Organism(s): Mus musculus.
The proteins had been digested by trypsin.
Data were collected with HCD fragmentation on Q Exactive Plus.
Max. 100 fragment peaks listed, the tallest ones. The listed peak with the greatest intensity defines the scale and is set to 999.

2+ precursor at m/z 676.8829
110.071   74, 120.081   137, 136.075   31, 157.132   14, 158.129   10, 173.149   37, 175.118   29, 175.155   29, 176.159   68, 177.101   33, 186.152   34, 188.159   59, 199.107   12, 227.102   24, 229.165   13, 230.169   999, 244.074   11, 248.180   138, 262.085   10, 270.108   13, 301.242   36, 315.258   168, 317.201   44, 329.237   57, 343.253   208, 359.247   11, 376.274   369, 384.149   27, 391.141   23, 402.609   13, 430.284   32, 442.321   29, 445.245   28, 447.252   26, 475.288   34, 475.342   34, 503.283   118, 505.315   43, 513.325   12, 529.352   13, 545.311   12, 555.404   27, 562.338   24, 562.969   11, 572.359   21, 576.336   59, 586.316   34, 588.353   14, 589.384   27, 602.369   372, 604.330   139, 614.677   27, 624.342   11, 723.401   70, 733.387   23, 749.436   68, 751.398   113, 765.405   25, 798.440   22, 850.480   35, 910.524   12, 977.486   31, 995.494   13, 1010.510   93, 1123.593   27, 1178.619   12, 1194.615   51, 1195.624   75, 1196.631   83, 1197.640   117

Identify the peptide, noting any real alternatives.
(tmt)-IC(cam)TFPEK(tmt), 99%

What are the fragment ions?
376.274 = y1 | 505.315 = y2 | 602.369 = y3 | 749.436 = y4 | 850.480 = y5 | 1010.510 = y6 | 343.253 = b1 | 503.283 = b2 | 604.330 = b3 | 751.398 = b4 | 977.486 = b6 | 359.247 = y1-NH3 | 586.316 = b3-H2O | 733.387 = b4-H2O | 315.258 = a1 | 475.288 = a2 | 576.336 = a3 | 723.401 = a4 | 199.107 = internal-PE-CO | 227.102 = internal-PE | 244.074 = internal-C(cam)T-H2O | 262.085 = internal-C(cam)T | 120.081 = immonium F | 230.169 = intact tag